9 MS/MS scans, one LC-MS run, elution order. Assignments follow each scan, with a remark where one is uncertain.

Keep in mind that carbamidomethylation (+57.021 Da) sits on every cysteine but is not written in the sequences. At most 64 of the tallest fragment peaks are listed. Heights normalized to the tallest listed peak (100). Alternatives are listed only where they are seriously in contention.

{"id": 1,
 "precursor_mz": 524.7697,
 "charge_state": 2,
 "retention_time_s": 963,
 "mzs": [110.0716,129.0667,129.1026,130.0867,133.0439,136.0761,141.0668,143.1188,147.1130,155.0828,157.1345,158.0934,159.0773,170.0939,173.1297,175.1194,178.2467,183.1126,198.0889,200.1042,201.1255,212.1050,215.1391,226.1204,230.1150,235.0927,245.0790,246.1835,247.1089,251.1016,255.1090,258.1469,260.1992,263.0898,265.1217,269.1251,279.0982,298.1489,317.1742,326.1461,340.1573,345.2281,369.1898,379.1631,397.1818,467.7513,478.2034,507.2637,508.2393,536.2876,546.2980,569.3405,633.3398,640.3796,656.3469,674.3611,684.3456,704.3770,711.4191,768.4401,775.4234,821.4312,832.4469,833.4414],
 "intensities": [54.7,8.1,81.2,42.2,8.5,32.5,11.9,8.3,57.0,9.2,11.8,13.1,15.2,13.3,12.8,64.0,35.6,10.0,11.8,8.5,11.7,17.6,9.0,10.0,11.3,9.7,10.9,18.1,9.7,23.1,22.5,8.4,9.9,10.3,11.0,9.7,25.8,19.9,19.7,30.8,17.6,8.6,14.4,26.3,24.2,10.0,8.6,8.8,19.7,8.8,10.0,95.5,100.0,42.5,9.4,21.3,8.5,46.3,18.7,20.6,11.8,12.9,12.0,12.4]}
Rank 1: GGTGAAPTM(+15.99)IR at M+1 - 99%
Backbone bonds with an ion: 4 of 10
Order not fixed by the main ion series: G1-A5, T8-I10
Fragment assignments:
633.3398	y5
569.3405	y5-CH4SO
175.1194	y1
704.3770	y6
640.3796	y6-CH4SO
326.1461	b5-H2O
397.1818	b6-H2O
255.1090	b4-H2O
768.4401	y8-CH4SO
317.1742	y5(2+)
711.4191	y7-CH4SO
212.1050	internal TGA-H2O
158.0934	y1-NH3
198.0889	b3-H2O
230.1150	internal TGA
536.2876	y4
200.1042	internal GAA

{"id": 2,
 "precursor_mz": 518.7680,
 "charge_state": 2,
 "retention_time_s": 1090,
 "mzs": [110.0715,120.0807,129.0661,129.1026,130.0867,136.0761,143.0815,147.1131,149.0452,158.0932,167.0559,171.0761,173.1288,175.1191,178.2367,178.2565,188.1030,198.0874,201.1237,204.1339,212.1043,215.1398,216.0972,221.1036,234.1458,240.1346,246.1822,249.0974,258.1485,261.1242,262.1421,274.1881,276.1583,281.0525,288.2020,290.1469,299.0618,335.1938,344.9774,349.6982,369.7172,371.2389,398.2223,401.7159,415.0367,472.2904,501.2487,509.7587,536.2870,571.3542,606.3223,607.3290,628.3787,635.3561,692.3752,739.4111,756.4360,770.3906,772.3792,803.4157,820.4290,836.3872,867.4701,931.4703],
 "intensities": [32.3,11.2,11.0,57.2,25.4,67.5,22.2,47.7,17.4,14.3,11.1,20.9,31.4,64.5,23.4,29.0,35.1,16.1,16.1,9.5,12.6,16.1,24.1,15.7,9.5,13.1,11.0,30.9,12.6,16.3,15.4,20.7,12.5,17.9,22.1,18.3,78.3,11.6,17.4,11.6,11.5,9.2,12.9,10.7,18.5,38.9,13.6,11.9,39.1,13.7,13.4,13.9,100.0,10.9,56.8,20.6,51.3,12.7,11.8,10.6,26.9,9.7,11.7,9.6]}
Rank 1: NTQGVTLM(+15.99)R at M+1 - 99%
Backbone bonds with an ion: 5 of 8
Order not fixed by the main ion series: N1-T2, T6-M8
Fragment assignments:
628.3787	y6-CH4SO
175.1191	y1
692.3752	y6
756.4360	y7-CH4SO
536.2870	y4
472.2904	y4-CH4SO
188.1030	a2
820.4290	y7
216.0972	b2
198.0874	b2-H2O
158.0932	y1-NH3
571.3542	y5-CH4SO
509.7587	parent-NH3(2+)
635.3561	y5
401.7159	y7-H2O(2+)
803.4157	y7-NH3
371.2389	y3-CH4SO

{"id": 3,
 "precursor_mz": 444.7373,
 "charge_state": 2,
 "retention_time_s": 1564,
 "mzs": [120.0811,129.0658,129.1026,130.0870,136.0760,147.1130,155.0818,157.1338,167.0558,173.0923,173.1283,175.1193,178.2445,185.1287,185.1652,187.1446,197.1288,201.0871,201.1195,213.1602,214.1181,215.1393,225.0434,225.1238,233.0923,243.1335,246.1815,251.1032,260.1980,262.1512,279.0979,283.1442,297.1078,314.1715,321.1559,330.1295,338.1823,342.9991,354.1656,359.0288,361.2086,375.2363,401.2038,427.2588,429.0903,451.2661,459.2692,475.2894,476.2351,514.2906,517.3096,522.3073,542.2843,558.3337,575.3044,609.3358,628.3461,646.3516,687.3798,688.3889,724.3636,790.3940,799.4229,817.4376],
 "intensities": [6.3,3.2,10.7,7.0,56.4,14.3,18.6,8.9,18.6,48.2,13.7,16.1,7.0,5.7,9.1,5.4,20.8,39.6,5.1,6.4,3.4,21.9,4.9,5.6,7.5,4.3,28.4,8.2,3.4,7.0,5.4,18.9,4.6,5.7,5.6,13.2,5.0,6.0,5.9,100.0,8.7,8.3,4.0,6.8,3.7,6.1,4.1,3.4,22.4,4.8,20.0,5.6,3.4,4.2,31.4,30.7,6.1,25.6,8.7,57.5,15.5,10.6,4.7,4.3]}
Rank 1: AELVN(+0.98)DVK - 99%
Backbone bonds with an ion: 7 of 7
Order not fixed by the main ion series: none
Fragment assignments:
688.3889	y6
173.0923	a2
201.0871	b2
575.3044	y5
246.1815	y2
476.2351	y4
147.1130	y1
330.1295	internal VN(+0.98)D
129.1026	y1-H2O
361.2086	y3
130.0870	y1-NH3
314.1715	b3
799.4229	y7-H2O
817.4376	y7

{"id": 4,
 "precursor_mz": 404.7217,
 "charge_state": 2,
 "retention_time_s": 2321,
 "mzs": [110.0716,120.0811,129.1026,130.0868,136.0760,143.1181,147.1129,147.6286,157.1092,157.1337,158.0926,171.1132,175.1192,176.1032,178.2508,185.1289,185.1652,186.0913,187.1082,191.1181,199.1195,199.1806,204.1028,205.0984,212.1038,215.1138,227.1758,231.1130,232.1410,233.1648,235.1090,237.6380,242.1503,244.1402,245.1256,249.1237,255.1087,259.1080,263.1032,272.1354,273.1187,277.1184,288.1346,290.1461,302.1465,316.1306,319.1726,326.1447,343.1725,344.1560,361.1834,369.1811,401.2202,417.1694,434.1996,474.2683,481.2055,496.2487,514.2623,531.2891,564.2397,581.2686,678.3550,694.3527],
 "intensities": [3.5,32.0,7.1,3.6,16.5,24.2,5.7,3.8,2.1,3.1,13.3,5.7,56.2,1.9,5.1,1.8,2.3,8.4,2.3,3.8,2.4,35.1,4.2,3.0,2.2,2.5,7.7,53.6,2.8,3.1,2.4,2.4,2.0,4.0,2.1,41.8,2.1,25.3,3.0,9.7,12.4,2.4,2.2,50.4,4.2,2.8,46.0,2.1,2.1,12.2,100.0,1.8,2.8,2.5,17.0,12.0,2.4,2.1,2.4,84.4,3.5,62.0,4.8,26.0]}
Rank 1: ILFDSGR at M+1 - 99%
Backbone bonds with an ion: 6 of 6
Order not fixed by the main ion series: none
Fragment assignments:
581.2686	y5
175.1192	y1
319.1726	y3
199.1806	a2
120.0811	Imm-F
694.3527	y6
434.1996	y4
158.0926	y1-NH3
227.1758	b2
302.1465	y3-NH3
564.2397	y5-NH3
232.1410	y2
215.1138	y2-NH3
417.1694	y4-NH3
157.1092	y1-H2O

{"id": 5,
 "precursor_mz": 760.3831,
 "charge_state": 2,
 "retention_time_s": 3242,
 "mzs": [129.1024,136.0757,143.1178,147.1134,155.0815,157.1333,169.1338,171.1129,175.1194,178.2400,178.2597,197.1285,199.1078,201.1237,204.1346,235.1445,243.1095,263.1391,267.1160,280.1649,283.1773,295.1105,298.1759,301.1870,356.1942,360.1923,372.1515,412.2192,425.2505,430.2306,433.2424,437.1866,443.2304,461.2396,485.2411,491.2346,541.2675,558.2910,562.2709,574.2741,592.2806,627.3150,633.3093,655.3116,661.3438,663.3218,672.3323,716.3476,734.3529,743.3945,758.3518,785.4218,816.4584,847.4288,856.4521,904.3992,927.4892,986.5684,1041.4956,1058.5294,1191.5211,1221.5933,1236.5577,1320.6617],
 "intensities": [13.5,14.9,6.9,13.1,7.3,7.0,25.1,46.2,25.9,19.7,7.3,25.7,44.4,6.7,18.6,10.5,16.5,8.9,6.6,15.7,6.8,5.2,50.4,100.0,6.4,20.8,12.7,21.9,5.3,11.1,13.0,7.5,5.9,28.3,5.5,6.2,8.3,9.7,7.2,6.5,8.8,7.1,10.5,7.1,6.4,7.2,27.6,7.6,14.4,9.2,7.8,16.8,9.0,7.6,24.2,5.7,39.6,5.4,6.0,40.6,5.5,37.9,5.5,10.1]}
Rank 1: TPVYMAAINQEPGK at M+1 - 99%
Backbone bonds with an ion: 12 of 13
Order not fixed by the main ion series: T1-P2
Fragment assignments:
301.1870	y3
298.1759	b3
171.1129	a2
199.1078	b2
1058.5294	y10
927.4892	y9
1221.5933	y11
461.2396	b4
672.3323	y6
197.1285	internal PV
169.1338	internal PV-CO
856.4521	y8
412.2192	y4-H2O
360.1923	internal PVY
204.1346	y2
785.4218	y7
243.1095	internal NQ
280.1649	b3-H2O
136.0757	Imm-Y
734.3529	b7
129.1024	y1-H2O
147.1134	y1
433.2424	a4
372.1515	internal NQE
430.2306	y4
633.3093	internal PVYMAA
235.1445	internal VY-CO
1320.6617	y12
558.2910	y5
263.1391	internal VY
592.2806	b5
541.2675	y5-NH3
716.3476	b7-H2O
437.1866	internal YMAA
155.0815	internal PG
562.2709	internal PVYMA
663.3218	b6
283.1773	y3-H2O
267.1160	internal YM-CO
574.2741	b5-H2O
356.1942	internal INQ
491.2346	internal PVYM
1041.4956	y10-NH3
443.2304	b4-H2O
295.1105	internal YM

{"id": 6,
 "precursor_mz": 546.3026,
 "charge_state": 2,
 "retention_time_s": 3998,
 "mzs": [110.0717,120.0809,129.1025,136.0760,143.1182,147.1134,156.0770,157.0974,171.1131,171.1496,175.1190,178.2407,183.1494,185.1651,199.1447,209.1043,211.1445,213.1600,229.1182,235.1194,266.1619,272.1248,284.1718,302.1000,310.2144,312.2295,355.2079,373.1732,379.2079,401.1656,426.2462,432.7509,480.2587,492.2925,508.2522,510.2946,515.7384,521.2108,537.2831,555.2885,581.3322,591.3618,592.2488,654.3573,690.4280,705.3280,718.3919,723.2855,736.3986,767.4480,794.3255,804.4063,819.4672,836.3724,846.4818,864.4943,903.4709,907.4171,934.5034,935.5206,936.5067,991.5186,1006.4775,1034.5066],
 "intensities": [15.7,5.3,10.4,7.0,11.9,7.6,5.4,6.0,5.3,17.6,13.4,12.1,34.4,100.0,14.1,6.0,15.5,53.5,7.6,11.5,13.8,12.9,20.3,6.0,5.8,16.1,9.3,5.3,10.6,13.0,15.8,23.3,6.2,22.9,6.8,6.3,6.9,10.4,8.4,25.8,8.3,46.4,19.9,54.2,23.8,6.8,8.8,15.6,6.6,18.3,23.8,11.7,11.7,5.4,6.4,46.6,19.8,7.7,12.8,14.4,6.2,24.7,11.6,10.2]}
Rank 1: VGDEVVLFGR at M+1 - 99%
Backbone bonds with an ion: 8 of 9
Order not fixed by the main ion series: F8-G9
Fragment assignments:
591.3618	y5
991.5186	y9
690.4280	y6
492.2925	y4
312.2295	internal VVL
175.1190	y1
401.1656	b4
272.1248	b3
934.5034	y8
819.4672	y7
379.2079	y3
129.1025	a2
537.2831	parent-NH3(2+)
157.0974	b2
302.1000	internal GDE
120.0809	Imm-F
373.1732	a4

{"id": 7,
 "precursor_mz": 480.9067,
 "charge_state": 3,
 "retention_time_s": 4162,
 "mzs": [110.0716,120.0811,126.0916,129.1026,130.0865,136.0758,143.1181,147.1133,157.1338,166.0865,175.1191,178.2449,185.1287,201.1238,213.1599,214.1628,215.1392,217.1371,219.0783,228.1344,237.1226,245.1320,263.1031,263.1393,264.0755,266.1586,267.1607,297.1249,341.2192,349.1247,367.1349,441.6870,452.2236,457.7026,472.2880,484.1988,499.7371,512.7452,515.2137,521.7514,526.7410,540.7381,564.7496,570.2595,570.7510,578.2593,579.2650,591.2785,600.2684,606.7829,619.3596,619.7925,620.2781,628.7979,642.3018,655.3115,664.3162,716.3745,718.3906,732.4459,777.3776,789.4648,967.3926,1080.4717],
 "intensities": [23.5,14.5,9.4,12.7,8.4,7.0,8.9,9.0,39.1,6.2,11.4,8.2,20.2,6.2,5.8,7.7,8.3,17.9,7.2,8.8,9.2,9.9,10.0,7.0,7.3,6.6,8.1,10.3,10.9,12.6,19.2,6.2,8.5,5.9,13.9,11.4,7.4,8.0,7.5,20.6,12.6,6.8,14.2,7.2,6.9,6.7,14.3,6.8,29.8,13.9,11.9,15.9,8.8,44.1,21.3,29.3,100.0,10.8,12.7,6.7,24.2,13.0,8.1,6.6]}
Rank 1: IAVDMVNEGLITK and a calcium ion in place of two protons (+37.947 Da), position not fixed by the fragments - 90%
Fragment assignments:
664.3162	y12(2+)
628.7979	y11(2+)
157.1338	a2
655.3115	y12-H2O(2+)
521.7514	y9(2+)
185.1287	b2
619.7925	y11-H2O(2+)
579.2650	y10(2+)
129.1026	y1-H2O
147.1133	y1
130.0865	y1-NH3
967.3926	b9
512.7452	y9-H2O(2+)
570.2595	y10-H2O(2+)
570.7510	y10-NH3(2+)
1080.4717	b10

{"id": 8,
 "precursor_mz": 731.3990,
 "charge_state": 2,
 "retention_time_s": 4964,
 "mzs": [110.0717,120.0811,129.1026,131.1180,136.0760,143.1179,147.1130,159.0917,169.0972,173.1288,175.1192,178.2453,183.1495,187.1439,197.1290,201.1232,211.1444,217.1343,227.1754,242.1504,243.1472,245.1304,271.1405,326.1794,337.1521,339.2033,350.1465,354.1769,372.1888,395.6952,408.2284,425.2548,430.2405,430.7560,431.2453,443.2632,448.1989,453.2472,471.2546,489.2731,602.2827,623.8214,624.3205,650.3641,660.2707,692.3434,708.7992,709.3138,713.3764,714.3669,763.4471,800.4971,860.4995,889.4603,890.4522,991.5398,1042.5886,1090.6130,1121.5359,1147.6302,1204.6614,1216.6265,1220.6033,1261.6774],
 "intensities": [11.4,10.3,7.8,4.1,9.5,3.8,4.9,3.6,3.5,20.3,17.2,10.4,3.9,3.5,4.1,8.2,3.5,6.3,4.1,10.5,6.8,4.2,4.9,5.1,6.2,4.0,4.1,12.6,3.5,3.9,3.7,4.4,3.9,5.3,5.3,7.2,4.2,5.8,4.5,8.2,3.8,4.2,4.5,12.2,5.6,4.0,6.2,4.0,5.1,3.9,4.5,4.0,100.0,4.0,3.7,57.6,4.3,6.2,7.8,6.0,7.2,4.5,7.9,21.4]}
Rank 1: SLGGGVMPIGAYIAR - 99%
Backbone bonds with an ion: 10 of 14
Order not fixed by the main ion series: S1-L2, G10-I13
Fragment assignments:
860.4995	y8
991.5398	y9
1261.6774	y13
173.1288	a2
175.1192	y1
354.1769	b5-H2O
650.3641	y6
242.1504	internal IGA
136.0760	Imm-Y
201.1232	b2
443.2632	a6
1204.6614	y12
1090.6130	y10
1147.6302	y11
453.2472	b6-H2O
430.7560	y8(2+)
271.1405	internal GGGV
763.4471	y7
471.2546	b6
1216.6265	b13
339.2033	internal PIGA
183.1495	internal PI-CO
372.1888	b5
211.1444	internal PI

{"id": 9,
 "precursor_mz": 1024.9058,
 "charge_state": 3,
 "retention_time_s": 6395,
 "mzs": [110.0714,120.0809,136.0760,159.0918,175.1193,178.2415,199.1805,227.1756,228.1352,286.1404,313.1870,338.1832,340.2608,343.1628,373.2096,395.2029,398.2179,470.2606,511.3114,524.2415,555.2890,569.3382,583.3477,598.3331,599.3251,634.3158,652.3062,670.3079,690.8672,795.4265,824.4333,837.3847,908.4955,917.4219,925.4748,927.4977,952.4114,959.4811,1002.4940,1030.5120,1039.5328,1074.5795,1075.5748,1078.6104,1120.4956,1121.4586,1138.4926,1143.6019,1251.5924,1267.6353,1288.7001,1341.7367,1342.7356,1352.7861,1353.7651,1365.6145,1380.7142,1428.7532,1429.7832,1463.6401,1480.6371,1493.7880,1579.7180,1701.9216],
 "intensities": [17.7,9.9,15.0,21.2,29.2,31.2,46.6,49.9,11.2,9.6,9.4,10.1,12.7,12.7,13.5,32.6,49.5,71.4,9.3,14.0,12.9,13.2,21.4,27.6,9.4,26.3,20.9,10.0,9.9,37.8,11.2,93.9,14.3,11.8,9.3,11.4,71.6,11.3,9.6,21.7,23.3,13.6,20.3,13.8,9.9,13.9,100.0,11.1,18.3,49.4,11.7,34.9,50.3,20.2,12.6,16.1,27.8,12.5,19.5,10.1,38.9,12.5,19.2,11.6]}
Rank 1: IIIAGGFGNYLHIPNAVEIGLLPDLPPEK at M+2 - 80%
Fragment assignments:
470.2606	y4
227.1756	b2
398.2179	y7(2+)
199.1805	a2
795.4265	y7
583.3477	y5
110.0714	Imm-H
136.0760	Imm-Y
908.4955	y8
1078.6104	y10
373.2096	y3
340.2608	b3
1701.9216	y16
120.0809	Imm-F

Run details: The sample derives from Moorella thermoacetica ATCC 39073. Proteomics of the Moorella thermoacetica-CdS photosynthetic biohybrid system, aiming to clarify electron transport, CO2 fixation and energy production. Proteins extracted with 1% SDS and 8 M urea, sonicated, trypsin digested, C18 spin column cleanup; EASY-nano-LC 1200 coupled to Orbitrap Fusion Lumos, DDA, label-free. Recorded for this sample: strain: ATCC 39073. Digest: trypsin. Tandem mass spectra were obtained on Orbitrap Fusion Lumos by means of HCD fragmentation.